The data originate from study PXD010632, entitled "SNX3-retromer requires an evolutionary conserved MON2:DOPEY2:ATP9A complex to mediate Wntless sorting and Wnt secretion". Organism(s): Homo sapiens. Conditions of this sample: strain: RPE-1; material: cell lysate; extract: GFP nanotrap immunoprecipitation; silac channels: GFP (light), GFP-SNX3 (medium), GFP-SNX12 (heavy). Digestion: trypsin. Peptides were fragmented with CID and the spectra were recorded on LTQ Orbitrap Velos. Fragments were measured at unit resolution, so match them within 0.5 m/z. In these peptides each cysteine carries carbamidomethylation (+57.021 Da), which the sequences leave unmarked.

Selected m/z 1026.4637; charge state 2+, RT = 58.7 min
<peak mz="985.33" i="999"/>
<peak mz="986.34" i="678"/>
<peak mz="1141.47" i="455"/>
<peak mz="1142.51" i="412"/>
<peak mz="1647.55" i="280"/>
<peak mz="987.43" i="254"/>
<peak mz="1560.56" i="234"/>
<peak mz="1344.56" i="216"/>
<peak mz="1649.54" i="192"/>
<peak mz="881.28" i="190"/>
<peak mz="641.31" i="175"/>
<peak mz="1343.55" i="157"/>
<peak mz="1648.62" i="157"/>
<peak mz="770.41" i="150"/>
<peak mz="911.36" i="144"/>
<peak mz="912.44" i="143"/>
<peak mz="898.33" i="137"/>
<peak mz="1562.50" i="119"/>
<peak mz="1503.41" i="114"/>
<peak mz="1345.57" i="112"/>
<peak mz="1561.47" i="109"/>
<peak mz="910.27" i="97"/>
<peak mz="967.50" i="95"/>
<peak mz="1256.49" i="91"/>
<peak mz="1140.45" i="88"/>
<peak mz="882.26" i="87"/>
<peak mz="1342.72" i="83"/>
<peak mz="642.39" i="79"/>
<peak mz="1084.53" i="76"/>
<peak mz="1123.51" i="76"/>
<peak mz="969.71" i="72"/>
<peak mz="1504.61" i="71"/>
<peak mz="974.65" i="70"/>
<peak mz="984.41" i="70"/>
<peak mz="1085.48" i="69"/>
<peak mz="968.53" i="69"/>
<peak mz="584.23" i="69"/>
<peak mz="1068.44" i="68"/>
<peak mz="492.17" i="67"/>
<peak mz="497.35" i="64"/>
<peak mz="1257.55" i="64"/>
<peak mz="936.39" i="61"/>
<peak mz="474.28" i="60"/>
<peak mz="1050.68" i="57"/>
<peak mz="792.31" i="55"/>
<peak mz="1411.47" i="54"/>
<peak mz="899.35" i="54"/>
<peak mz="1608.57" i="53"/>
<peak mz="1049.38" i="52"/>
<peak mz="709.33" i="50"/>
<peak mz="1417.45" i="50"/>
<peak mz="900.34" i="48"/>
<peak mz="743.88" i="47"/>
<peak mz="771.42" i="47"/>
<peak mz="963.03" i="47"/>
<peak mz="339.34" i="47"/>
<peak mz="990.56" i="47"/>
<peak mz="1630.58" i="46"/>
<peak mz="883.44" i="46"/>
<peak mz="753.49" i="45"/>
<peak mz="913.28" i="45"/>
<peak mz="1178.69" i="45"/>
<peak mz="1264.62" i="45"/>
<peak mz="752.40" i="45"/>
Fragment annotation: 497.35: y5; 584.23: y6; 641.31: y7; 770.41: y8; 898.33: y9; 985.33: y10; 1084.53: y11; 1141.47: y12; 1256.49: y13; 1343.55: y14; 1503.41: y15; 1560.56: y16; 1647.55: y17; 492.17: b5; 709.33: b7; 911.36: b9; 1411.47: b14; 1123.51: y12-H2O; 1630.58: y17-NH3; 474.28: b5-H2O; 1049.38: b11-H2O; 1608.57: b17-H2O; 881.28: y9-NH3 or y18++; 642.39: y7 iso1; 771.42: y8 iso1; 899.35: y9 iso1; 986.34: y10 iso1; 1142.51: y12 iso1; 1257.55: y13 iso1; 1504.61: y15 iso1; 1561.47: y16 iso1; 1648.62: y17 iso1
Likeliest peptide: FSGISGCSDGVSQEGSASSTK(+4.03)
Certainty: secure
Calculated monoisotopic mass: 2050.9051 Da; Share of listed intensity explained: 67%; Bond coverage: 13 of 20; From protein: Rapamycin-insensitive companion of mTOR (RICTOR, Q6R327); Organism: Homo sapiens; Observed mass: 2050.913 Da